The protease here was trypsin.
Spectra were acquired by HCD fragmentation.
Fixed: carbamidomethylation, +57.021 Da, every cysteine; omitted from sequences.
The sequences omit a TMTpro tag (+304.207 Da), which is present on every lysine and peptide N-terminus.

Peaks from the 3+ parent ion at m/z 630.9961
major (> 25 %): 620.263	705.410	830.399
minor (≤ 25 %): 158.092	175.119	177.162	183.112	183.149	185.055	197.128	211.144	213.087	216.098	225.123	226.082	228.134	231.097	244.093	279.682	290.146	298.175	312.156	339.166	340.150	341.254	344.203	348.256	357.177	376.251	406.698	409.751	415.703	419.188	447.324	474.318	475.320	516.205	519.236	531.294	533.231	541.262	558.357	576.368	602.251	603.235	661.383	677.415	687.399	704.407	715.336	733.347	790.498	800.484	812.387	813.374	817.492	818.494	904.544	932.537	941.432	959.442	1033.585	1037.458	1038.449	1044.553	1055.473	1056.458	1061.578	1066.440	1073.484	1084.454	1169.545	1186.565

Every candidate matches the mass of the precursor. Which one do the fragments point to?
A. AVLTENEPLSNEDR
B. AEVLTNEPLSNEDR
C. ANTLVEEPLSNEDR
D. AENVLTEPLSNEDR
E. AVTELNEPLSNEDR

The answer is AVTELNEPLSNEDR, option E. Matched b and y ions by option: 15 for A, 14 for B, 12 for C, 12 for D and 18 for E.

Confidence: firm
Matched peaks: 175.119 -> y1 | 290.146 -> y2 | 419.188 -> y3 | 533.231 -> y4 | 620.263 -> y5 | 733.347 -> y6 | 830.399 -> y7 | 415.703 -> y7++ | 959.442 -> y8 | 1073.484 -> y9 | 1186.565 -> y10 | 376.251 -> b1 | 475.320 -> b2 | 576.368 -> b3 | 705.410 -> b4 | 818.494 -> b5 | 932.537 -> b6 | 1061.578 -> b7 | 158.092 -> y1-NH3 | 516.205 -> y4-NH3 | 602.251 -> y5-H2O | 603.235 -> y5-NH3 | 715.336 -> y6-H2O | 812.387 -> y7-H2O | 813.374 -> y7-NH3 | 406.698 -> y7-H2O++ | 941.432 -> y8-H2O | 1055.473 -> y9-H2O | 1056.458 -> y9-NH3 | 1169.545 -> y10-NH3 | 558.357 -> b3-H2O | 687.399 -> b4-H2O | 800.484 -> b5-H2O | 1044.553 -> b7-NH3 | 348.256 -> a1 | 447.324 -> a2 | 677.415 -> a4 | 790.498 -> a5 | 904.544 -> a6 | 1033.585 -> a7 | 183.149 -> int PL-CO | 211.144 -> int PL | 213.087 -> int TE-H2O | 216.098 -> int NE-CO | 226.082 -> int NE-H2O | 228.134 -> int LN | 231.097 -> int TE | 244.093 -> int NE | 298.175 -> int PLS | 339.166 -> int ELN-H2O | 357.177 -> int ELN | 541.262 -> int PLSNE